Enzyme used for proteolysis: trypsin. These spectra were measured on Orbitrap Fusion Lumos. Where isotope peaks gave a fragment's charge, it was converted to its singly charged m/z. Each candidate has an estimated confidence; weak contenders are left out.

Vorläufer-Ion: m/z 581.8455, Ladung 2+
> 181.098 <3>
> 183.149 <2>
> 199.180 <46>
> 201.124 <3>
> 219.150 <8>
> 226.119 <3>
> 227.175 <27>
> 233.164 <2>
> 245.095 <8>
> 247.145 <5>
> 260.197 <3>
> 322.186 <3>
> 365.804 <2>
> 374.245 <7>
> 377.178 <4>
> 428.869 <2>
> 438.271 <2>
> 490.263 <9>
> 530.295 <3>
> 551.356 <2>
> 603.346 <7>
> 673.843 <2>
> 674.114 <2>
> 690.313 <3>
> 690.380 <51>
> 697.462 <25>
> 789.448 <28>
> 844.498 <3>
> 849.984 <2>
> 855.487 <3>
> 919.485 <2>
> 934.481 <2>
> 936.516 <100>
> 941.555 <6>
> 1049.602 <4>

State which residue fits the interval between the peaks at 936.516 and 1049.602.
A difference of 113.086 is observed; it matches leucine or isoleucine (L/I), residue mass 113.084.

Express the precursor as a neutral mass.
It is 1161.676 Da, since (m/z − 1.00728) × 2 gives that value.

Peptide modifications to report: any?
Nope.

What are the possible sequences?
LIFVSILSDR
Certainty: firm, 99%
Lower-ranked matches: none

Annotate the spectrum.
199.18 a2 | 201.12 internal SI | 219.15 internal FV-CO | 227.18 b2 | 247.15 internal FV | 374.25 b3 | 377.18 y3 | 490.26 y4 | 603.35 y5 | 690.38 y6 | 789.45 y7 | 919.49 y8-NH3 | 936.52 y8 | 1049.60 y9

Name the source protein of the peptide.
Actin-like protein ARP9 (ARP9, Q05123), residues 85 to 94.